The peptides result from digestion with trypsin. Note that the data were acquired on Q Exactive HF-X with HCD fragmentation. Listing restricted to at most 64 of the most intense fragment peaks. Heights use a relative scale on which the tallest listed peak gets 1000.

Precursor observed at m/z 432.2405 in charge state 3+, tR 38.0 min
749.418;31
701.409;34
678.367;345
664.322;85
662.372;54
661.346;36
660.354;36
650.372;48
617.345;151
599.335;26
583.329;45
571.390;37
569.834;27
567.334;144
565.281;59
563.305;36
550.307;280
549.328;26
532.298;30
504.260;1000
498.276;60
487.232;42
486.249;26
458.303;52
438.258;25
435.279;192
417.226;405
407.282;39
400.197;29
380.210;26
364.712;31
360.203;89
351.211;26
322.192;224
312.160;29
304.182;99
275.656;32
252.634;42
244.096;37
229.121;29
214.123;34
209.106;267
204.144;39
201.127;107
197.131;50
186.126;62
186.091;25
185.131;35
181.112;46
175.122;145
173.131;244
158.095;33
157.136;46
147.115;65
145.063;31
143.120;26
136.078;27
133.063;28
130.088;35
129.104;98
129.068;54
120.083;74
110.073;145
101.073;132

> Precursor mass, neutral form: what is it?
1293.700 Da, from (m/z − 1.00728) × 3.

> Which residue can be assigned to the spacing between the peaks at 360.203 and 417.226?
They sit 57.023 apart, and that matches glycine (G) (residue mass 57.021).

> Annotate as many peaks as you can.
y1 +R (175.122) | y3 +GQ (360.203) | y4 +G (417.226) | y5 +S (504.260) | y5²⁺ (252.634) | y6 +L (617.345) | b2 +HA (209.106) | b3 +L (322.192) | b4 +I (435.279) | b5 +D (550.307) | b5²⁺ (275.656) | b6 +Q (678.367) | y1-NH3 (158.095) | y4-NH3 (400.197) | y5-H2O (486.249) | y5-NH3 (487.232) | y6-H2O (599.335) | b3-H2O (304.182) | b5-H2O (532.298) | b6-H2O (660.354) | b6-NH3 (661.346) | a2 (181.112) | a4 (407.282) | a6 (650.372) | int SG (145.063) | int AL-CO (157.136) | int LS-CO (173.131) | int AL (185.131) | int GQ (186.091) | int LS (201.127) | int ID (229.121) | int DQ (244.096) | immonium Q (101.073) | immonium H (110.073)

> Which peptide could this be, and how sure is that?
1. HALIDQLSGGQR - 0.99